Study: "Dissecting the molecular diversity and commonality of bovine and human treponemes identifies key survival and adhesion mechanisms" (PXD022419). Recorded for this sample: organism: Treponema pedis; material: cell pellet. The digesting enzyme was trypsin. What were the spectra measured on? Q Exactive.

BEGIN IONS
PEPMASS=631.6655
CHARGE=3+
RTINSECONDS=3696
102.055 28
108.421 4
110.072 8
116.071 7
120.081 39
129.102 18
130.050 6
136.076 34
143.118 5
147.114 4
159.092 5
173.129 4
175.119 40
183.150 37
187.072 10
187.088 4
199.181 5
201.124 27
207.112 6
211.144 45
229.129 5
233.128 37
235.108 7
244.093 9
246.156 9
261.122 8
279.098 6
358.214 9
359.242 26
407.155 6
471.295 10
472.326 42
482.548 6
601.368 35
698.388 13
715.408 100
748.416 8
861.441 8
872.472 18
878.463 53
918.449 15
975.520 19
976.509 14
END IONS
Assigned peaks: 175.119 (y1) | 246.156 (y2) | 359.242 (y3) | 472.326 (y4) | 601.368 (y5) | 715.408 (y6) | 358.214 (y6++) | 878.463 (y7) | 975.520 (y8) | 211.144 (b2) | 471.295 (b4) | 918.449 (b9) | 229.129 (y2-NH3) | 698.388 (y6-NH3) | 861.441 (y7-NH3) | 183.150 (a2) | 187.072 (GE internal) | 207.112 (FS-CO internal) | 233.128 (PY-CO internal) | 235.108 (FS internal) | 244.093 (NE internal) | 261.122 (PY internal) | 407.155 (YNE internal) | 102.055 (immonium E) | 120.081 (immonium F) | 136.076 (immonium Y)
Peptide candidates:
  LPIFSSSGEPYNELLAR [99%]
PTMs: none; Elemental formula: C86H133N21O27; Calculated mass: 1891.9680 Da; Bond coverage: 10 of 16; Neutral mass: 1891.975 Da; Residues whose order the peaks leave open: L1-P2, I3-F4, S5-E9